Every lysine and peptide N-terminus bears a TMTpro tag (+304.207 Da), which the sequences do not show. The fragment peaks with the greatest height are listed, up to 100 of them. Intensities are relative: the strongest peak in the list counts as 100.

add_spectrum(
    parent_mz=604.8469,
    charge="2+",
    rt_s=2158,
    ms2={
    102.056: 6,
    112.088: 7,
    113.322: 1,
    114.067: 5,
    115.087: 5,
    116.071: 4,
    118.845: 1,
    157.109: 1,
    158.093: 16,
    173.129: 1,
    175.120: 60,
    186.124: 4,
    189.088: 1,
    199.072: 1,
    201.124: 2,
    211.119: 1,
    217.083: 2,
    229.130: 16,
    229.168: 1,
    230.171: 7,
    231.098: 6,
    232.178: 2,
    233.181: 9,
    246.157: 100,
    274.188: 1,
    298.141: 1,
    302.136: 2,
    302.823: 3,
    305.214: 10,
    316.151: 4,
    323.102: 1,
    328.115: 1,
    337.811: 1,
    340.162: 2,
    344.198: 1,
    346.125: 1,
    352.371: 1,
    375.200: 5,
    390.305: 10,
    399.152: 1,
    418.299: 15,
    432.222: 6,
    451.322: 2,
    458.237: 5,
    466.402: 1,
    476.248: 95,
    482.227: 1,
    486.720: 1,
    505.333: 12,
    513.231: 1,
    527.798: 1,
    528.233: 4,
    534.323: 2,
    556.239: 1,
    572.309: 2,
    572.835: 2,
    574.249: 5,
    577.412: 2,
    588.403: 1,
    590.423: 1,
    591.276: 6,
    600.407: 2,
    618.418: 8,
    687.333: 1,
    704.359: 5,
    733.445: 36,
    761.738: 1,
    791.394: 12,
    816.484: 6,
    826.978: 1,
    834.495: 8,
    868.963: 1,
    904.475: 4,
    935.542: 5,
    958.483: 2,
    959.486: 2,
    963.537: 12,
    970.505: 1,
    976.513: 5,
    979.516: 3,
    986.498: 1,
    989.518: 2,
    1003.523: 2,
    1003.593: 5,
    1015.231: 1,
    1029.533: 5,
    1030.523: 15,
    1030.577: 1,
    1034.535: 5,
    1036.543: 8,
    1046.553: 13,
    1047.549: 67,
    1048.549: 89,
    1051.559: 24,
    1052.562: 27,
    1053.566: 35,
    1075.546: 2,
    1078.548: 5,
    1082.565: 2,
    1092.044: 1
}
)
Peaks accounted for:
175.12: y1 +R
246.16: y2 +A
375.20: y3 +E
476.25: y4 +T
591.28: y5 +D
704.36: y6 +L
791.39: y7 +S
418.30: b1 +L
505.33: b2 +S
618.42: b3 +L
733.45: b4 +D
834.50: b5 +T
963.54: b6 +E
157.11: y1-H2O
158.09: y1-NH3
229.13: y2-NH3
458.24: y4-H2O
574.25: y5-NH3
687.33: y6-NH3
600.41: b3-H2O
816.48: b5-H2O
390.31: a1
590.42: a3
935.54: a6
173.13: int SL-CO
189.09: int DT-CO
199.07: int DT-H2O
201.12: int SL
217.08: int DT
231.10: int TE
298.14: int SLD-H2O
302.14: int TEA
316.15: int SLD
328.12: int DTE-H2O
346.13: int DTE
102.06: imm E
112.09: imm R-NH3
305.21: intact tag
Potential peptides:
- LSLDTEAR, high
Chemical formula: C45[13C]7H90N12[15N]2O18
Source protein: SAFB-like transcription modulator (Sltm, Q8CH25)
Organism: Mus musculus
Observed mass: 1207.679 Da

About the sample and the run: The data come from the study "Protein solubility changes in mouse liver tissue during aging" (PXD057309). Organism(s): Mus musculus. The study examines how protein solubility changes in mouse liver with age, profiling soluble and insoluble (insolubilome) protein fractions. Liver tissue fractions from mice of different ages were TMT 18-plex labelled, pooled and fractionated, so each run holds all conditions. Liver fractions run on short gels, in-gel trypsin digestion, TMT 18-plex labelling, pooled, basic pH reverse-phase offline fractionation, nano C18 acidic LC-MS/MS (90 min) in data-dependent HCD mode. Experimental condition: run type: fraction series; material: liver; fraction: 31. Proteolytic enzyme: trypsin. Spectra were recorded on Orbitrap Exploris 480 using HCD fragmentation.